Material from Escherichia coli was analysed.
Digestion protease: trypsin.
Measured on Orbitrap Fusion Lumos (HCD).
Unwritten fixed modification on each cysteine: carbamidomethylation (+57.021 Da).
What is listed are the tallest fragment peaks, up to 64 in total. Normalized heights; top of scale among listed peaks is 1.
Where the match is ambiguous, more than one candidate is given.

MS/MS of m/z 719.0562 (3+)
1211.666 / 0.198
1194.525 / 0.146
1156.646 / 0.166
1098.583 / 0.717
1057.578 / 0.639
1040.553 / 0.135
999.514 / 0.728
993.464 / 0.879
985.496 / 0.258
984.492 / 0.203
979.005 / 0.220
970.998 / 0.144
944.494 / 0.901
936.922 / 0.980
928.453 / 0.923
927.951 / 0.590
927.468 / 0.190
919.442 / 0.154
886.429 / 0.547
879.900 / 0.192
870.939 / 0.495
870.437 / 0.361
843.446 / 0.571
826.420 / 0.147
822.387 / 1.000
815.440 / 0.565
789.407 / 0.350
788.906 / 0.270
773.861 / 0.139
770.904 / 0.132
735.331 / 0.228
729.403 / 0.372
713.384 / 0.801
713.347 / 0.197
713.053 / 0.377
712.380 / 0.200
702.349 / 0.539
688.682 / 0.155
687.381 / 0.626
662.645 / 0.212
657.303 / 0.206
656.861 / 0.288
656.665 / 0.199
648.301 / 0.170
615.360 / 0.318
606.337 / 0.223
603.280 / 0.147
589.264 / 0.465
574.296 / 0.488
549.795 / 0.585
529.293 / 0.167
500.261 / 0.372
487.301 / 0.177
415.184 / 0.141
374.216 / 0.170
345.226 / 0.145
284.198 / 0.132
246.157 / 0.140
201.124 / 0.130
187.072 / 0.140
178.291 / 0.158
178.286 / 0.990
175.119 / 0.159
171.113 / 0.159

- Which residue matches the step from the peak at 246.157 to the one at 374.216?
  It works out to 128.059, which fits glutamine (Q) (residue mass 128.059).

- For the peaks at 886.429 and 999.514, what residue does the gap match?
  gap=113.085; residue=leucine or isoleucine (L/I); residue mass=113.084

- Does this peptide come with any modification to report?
  No modification to report.

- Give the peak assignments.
  175.12 y1 +R
246.16 y2 +A
374.22 y3 +Q
487.30 y4 +L
615.36 y6 +GA
729.40 y7 +N
843.45 y8 +N
944.49 y9 +T
1057.58 y10 +L
529.29 y10²⁺
1156.65 y11 +V
886.43 b8
999.51 b9 +L
500.26 b9²⁺
1098.58 b10 +V
549.80 b10²⁺
1211.67 b11 +L
606.34 b11²⁺
656.86 b12²⁺ +T
770.90 b14²⁺ +NN
712.38 y7-NH3
826.42 y8-NH3
927.47 y9-NH3
1040.55 y10-NH3
201.12 a2
713.05 prec-H2O³⁺
713.38 prec-NH3³⁺
171.11 internal GL
187.07 internal EG
284.20 internal GLL

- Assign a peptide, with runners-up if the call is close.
  LDRDSEGLLVLTNNGALQAR
Estimated probability: 0.99

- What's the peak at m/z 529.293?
  m/z: 529.293 | Ion: y10²⁺ | Description: the last 10 residues (LTNNGALQAR), charge 2+

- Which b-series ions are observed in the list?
  b8, b9, b10, b11, b12 and b14.

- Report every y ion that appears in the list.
  y1, y2, y3, y4, y6, y7, y8, y9, y10 and y11.

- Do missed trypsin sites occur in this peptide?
  Yes, 1: after R3.